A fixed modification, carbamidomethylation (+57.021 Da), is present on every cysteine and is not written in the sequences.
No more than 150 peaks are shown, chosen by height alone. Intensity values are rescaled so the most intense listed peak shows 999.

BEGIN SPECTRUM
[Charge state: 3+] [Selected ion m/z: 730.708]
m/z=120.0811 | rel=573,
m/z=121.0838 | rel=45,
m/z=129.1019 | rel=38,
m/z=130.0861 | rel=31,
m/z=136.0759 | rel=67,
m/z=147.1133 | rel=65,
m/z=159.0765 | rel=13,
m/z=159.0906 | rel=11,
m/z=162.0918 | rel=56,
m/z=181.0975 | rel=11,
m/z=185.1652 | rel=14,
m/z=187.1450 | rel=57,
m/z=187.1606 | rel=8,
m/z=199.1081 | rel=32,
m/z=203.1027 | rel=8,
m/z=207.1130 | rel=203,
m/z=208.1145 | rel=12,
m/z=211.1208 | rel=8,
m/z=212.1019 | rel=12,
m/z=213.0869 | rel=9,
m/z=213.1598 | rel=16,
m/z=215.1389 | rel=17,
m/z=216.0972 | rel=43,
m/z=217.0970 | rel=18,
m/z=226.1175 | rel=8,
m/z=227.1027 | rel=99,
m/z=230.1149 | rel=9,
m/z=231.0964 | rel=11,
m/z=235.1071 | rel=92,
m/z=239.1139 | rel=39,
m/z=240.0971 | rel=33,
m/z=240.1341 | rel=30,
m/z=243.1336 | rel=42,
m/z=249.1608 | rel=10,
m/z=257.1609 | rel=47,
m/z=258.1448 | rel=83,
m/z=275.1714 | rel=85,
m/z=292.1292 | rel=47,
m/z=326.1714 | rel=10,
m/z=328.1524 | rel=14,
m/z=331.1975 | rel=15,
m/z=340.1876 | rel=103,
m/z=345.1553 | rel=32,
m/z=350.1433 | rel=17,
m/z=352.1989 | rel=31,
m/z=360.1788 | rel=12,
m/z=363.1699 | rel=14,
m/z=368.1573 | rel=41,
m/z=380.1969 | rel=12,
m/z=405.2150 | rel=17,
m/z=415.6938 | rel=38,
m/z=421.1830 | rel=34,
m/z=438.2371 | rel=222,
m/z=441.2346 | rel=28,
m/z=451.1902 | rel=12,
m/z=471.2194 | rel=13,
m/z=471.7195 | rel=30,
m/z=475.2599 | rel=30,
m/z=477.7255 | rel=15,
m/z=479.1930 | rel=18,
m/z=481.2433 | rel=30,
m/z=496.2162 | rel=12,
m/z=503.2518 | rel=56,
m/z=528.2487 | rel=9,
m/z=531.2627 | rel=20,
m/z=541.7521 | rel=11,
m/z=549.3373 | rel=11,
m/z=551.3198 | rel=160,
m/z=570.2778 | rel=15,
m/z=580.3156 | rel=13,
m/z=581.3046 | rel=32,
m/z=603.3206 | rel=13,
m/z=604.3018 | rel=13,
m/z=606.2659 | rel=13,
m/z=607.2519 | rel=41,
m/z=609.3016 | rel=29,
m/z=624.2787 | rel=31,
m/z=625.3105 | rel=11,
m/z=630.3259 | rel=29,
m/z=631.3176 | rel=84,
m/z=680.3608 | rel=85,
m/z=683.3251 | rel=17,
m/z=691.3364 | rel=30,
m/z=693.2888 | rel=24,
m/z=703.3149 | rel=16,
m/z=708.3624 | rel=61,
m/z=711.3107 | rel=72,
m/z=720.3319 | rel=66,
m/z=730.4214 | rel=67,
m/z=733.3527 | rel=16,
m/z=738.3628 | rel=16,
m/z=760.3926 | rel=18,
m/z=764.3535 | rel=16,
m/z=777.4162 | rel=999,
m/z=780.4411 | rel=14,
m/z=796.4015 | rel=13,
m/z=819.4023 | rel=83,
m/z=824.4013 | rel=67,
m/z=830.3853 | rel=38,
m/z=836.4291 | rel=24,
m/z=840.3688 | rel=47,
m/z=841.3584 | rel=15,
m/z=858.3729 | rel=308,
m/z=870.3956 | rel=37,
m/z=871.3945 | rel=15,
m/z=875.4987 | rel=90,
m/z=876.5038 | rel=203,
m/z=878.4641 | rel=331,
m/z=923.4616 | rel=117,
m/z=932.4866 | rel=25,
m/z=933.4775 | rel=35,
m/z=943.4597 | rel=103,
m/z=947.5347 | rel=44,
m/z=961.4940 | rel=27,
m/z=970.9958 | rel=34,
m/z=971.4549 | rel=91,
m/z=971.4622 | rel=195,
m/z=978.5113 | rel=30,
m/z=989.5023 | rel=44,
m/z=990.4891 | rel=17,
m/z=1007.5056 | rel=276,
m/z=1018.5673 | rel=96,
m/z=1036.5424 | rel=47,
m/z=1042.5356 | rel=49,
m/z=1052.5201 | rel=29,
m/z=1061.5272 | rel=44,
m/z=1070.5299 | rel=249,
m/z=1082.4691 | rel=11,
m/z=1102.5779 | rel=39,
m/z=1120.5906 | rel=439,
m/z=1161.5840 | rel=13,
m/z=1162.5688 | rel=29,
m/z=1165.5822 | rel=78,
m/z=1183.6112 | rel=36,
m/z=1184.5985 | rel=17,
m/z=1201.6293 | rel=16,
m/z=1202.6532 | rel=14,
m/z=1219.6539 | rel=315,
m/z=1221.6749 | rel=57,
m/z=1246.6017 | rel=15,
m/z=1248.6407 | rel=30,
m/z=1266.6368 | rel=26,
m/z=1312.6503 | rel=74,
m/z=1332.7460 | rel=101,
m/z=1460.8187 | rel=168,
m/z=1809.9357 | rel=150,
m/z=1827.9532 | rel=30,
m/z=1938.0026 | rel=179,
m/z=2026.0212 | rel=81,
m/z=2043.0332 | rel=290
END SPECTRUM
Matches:
1. FSQQETHIVLETPELYQK, 0.99
Mods: none | Intensity explained: 71% | Backbone bonds with an ion: 14 of 17 | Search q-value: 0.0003 | From protein: m7GpppX diphosphatase (LOC113505511, A0A7E5WTA2) | Organism: Trichoplusia ni | Order taken from the database: Q4-H7
Interpreted peaks:
120.0811,imm. F
121.0838,imm. F 13C
129.1019,y1-H2O
130.0861,y1-NH3
136.0759,imm. Y
147.1133,y1
181.0975,int(TP-H2O)
185.1652,int(IV-CO)
199.1081,int(TP)
203.1027,int(ET-CO)
207.1130,a2
208.1145,a2 13C
211.1208,int(TH-CO)
213.0869,int(ET-H2O)
213.1598,int(IV)
215.1389,int(LE-CO)
216.0972,int(SQ)
217.0970,b2-H2O
227.1027,int(PE)
231.0964,int(ET)
235.1071,b2
239.1139,int(TH)
243.1336,int(LE)
257.1609,y2-H2O
258.1448,y2-NH3
275.1714,y2
292.1292,int(YQ)
328.1524,int(ETP)
340.1876,int(PEL)
345.1553,b3-H2O
352.1989,int(THI)
363.1699,b3
368.1573,int(ETH)
405.2150,int(LYQ)
421.1830,b7-NH3++
438.2371,y3
441.2346,int(LETP)
477.7255,b8-NH3++
481.2433,int(ETHI)
496.2162,int(QETH)
503.2518,int(PELY)
551.3198,y4
680.3608,y5
703.3149,b6-H2O
760.3926,y6-NH3
777.4162,y6
830.3853,a7
840.3688,b7-H2O
841.3584,b7-NH3
858.3729,b7
878.4641,y7
943.4597,a8
971.4549,b8
978.5113,y16++
989.5023,y8-H2O
990.4891,y8-NH3
1007.5056,y8
1042.5356,a9
1052.5201,b9-H2O
1070.5299,b9
1102.5779,y9-H2O
1120.5906,y9
1183.6112,b10
1219.6539,y10
1312.6503,b11
1332.7460,y11
1809.9357,y15-H2O
1827.9532,y15
1938.0026,y16-H2O
2026.0212,b17-H2O
2043.0332,y17

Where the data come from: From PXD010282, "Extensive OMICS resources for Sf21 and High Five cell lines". Organisms in this study: Spodoptera frugiperda and Trichoplusia ni. Experimental condition: strain: High Five; material: cells; extract: tryptic peptides, high pH reversed-phase prefractionated; method: MaxQuant Andromeda peak list, HCD FTMS. Proteins were digested with trypsin. These are deconvoluted peaks, so an ion of higher charge, the precursor included, can appear at its 1+ m/z.